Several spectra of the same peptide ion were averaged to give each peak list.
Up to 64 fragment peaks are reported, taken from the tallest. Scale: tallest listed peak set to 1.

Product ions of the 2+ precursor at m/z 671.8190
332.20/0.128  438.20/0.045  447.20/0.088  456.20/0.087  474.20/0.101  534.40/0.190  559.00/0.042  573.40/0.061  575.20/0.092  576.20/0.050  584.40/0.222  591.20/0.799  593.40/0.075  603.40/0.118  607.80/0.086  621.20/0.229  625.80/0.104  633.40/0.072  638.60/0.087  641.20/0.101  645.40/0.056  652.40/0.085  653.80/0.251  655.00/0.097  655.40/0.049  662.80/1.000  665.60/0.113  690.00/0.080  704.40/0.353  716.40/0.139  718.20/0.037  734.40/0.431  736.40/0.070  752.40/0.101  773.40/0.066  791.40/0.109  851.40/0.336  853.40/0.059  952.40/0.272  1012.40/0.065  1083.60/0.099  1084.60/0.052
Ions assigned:
332.20,y3
447.20,y4
534.40,y5
591.20,y6
704.40,y7
851.40,y8
952.40,y9
1083.60,y10
752.40,b7
573.40,y6-H2O
474.20,b5-H2O
734.40,b7-H2O
791.40,b8-H2O
621.20,b6-H2O or y12(2+)
662.80,precursor-H2O(2+)
1084.60,y10 iso1
Interpretation: TGTMTFIGSDGQK (99%)
Mods: none; Source protein: Kynurenine 3-monooxygenase (kmo, Q1RLY6); Position in protein: 151-163; Species: Danio rerio; Residues whose order the peaks leave open: T1-T3, G11-K13

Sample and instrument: Species: Danio rerio. The peptide ions were fragmented by CID. Fragment masses are of low resolution, good to about 0.5 m/z.